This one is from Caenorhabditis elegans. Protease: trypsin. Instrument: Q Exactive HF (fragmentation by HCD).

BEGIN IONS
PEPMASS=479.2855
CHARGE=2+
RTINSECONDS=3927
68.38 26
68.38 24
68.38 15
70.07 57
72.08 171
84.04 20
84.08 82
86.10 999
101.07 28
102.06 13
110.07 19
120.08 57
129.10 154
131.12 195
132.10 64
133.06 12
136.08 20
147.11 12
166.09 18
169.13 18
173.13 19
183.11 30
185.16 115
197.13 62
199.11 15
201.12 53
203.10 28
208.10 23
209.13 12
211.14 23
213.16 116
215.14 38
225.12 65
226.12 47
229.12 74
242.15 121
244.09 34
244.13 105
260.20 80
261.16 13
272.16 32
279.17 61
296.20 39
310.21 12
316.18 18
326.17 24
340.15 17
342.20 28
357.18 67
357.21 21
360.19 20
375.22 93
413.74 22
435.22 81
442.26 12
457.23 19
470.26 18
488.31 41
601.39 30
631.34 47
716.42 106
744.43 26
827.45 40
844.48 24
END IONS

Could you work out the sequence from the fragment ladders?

The precursor has m/z 479.2855 and charge 2+, which gives a neutral mass of 956.556 Da.

y ions in order from the C-terminus, measured from water plus a proton (19.018):
y1 132.10: +113.08 = L/I
y2 260.20: +128.10 = K
y3 375.22: +115.02 = D
y4 488.31: +113.09 = L/I
y5 601.39: +113.08 = L/I
y6 716.42: +115.03 = D
y7 844.48: +128.06 = Q
Delta (MH+ - last y): 113.08 = L/I

b ladder as read from the N-terminus, with a proton (1.007) as the base:
b2 242.15: +241.14 = possibly L/I + Q
b3 357.18: +115.03 = D
b4 470.26: +113.08 = L/I

Peptide matched to the spectrum: LQDLIDKL, computed mass 956.554 Da. The steps do not tell L from I, so the letters chosen there are not shown by the ladders.

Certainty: 0.99
Ions assigned:
132.10 → y1
260.20 → y2
375.22 → y3
488.31 → y4
601.39 → y5
716.42 → y6
844.48 → y7
242.15 → b2
357.18 → b3
470.26 → b4
413.74 → b7 2+
357.21 → y3-H2O
827.45 → y7-NH3
225.12 → b2-NH3
340.15 → b3-NH3
442.26 → a4
201.12 → int. DL-CO
229.12 → int. DL
244.09 → int. QD
244.13 → int. DK
342.20 → int. DLI
457.23 → int. DLID
84.04 → immonium Q-NH3
84.08 → immonium K-NH3
86.10 → immonium L/I
101.07 → immonium Q